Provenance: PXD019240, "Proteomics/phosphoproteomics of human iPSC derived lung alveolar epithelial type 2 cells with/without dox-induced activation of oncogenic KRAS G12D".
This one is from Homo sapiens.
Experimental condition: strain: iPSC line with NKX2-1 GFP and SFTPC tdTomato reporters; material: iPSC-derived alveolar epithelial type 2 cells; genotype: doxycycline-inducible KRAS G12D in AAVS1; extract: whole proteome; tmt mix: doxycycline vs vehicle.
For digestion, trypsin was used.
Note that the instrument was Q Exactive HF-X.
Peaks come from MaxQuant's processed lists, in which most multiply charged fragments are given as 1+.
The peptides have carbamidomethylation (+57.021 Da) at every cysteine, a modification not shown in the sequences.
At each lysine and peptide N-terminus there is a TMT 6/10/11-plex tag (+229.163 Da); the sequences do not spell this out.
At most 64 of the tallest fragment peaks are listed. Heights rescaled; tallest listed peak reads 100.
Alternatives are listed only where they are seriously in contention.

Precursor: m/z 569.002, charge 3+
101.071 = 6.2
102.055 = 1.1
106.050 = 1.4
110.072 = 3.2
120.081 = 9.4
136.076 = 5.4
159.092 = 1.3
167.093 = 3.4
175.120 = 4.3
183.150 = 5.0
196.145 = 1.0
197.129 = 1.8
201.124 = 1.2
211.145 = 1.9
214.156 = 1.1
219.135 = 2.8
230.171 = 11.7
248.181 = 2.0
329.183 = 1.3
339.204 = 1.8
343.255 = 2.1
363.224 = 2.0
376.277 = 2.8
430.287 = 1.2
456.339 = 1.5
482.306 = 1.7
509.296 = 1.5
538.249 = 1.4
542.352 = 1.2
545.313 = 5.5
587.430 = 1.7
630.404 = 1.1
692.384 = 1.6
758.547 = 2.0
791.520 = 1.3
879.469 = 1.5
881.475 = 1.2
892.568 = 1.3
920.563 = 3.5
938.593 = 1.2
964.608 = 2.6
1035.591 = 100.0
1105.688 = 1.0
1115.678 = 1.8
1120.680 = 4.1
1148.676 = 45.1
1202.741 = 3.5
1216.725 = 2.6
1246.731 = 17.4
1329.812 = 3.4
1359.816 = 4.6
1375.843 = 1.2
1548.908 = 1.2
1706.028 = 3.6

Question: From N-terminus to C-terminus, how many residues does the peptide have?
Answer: 11 amino acid residues.

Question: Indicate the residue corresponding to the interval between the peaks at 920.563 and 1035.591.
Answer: The residue matching the gap of 115.028 is aspartate (D), residue mass 115.027.

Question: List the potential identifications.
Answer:
- KFGEDLPIQLS: 99%

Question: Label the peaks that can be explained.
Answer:
m/z 106.050: y1
m/z 219.135: y2
m/z 587.430: b1
m/z 791.520: b3
m/z 920.563: b4
m/z 1035.591: b5
m/z 1148.676: b6
m/z 201.124: y2-H2O
m/z 329.183: y3-H2O
m/z 509.296: b5-H2O 2+
m/z 892.568: a4
m/z 1120.680: a6
m/z 183.150: internal LP-CO
m/z 211.145: internal LP
m/z 339.204: internal PIQ
m/z 101.071: Imm-Q
m/z 102.055: Imm-E
m/z 120.081: Imm-F
m/z 230.171: intact tag

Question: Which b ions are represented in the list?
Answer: b1, b3, b4, b5 and b6.

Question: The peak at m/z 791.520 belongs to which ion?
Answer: The ion b3 gives the peak at m/z 791.520; it corresponds to the first 3 residues (KFG), charge 1+.